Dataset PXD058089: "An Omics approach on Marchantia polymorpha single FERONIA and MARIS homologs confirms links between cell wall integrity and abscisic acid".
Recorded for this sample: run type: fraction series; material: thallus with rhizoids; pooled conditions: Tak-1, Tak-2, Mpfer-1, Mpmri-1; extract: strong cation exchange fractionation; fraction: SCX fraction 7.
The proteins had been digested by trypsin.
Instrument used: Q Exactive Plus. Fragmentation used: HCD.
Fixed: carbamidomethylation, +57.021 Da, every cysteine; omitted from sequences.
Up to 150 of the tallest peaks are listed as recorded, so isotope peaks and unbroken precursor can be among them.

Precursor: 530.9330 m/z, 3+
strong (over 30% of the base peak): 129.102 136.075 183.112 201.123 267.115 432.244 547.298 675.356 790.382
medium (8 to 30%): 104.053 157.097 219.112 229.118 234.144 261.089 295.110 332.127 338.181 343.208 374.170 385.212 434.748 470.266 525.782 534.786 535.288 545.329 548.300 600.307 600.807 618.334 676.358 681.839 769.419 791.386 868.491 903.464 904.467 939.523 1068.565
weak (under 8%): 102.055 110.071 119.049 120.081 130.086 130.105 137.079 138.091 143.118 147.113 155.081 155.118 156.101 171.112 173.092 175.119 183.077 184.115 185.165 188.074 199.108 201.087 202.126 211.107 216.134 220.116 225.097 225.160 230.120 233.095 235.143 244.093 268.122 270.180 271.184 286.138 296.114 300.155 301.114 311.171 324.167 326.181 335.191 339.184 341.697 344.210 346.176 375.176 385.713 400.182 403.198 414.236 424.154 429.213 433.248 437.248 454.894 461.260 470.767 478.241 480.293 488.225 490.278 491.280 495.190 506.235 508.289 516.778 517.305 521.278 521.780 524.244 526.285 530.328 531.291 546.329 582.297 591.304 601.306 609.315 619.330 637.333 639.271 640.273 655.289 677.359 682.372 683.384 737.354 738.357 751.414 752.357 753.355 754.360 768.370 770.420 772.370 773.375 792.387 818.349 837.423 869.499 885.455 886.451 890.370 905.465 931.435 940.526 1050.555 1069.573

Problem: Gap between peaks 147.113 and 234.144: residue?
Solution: It works out to 87.031, which fits serine (S) (residue mass 87.032).

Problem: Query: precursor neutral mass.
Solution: 1589.777 Da. Working: subtract the proton mass 1.00728 from the m/z, then multiply by 3.

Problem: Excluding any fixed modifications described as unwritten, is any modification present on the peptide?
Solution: None to report.

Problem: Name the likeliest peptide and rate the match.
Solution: EVYMEAVSHLPTSK (firm, 99%)

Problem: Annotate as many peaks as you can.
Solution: 147.113 y1, 234.144 y2, 335.191 y3, 432.244 y4, 545.329 y5, 341.697 y6 2+, 769.419 y7, 385.212 y7 2+, 868.491 y8, 434.748 y8 2+, 939.523 y9, 470.266 y9 2+, 1068.565 y10, 534.786 y10 2+, 600.307 y11 2+, 681.839 y12 2+, 454.894 y12 3+, 229.118 b2, 129.102 y1-H2O, 130.086 y1-NH3, 216.134 y2-H2O, 414.236 y4-H2O, 751.414 y7-H2O, 461.260 y9-H2O 2+, 1050.555 y10-H2O, 525.782 y10-H2O 2+, 591.304 y11-H2O 2+, 211.107 b2-H2O, 374.170 b3-H2O, 102.055 a1, 201.123 a2, 143.118 AV-CO internal, 171.112 AV internal, 173.092 EA-CO internal, 183.077 EA-H2O internal, 199.108 PT internal, 201.087 EA internal, 225.097 SH internal, 233.095 ME-CO internal, 261.089 ME internal, 267.115 YM-CO internal, 286.138 PTS internal, 295.110 YM internal, 300.155 EAV internal, 324.167 VSH internal, 332.127 MEA internal, 338.181 SHL internal, 424.154 YME internal, 437.248 VSHL internal, 495.190 YMEA internal, 104.053 imm(M), 110.071 imm(H), 136.075 imm(Y), 130.105 y1-H2O isotope, 137.079 imm(Y) isotope, 202.126 a2 isotope, 230.120 b2 isotope, 268.122 YM-CO internal isotope, 296.114 YM internal isotope, 339.184 SHL internal isotope, 375.176 b3-H2O isotope, 385.713 y7 2+ isotope, 433.248 y4 isotope, 470.767 y9 2+ isotope, 526.285 y10-H2O 2+ isotope, 535.288 y10 2+ isotope, 546.329 y5 isotope, 600.807 y11 2+ isotope, 601.306 y11 2+ 2nd isotope, 770.420 y7 isotope, 869.499 y8 isotope, 940.526 y9 isotope, 1069.573 y10 isotope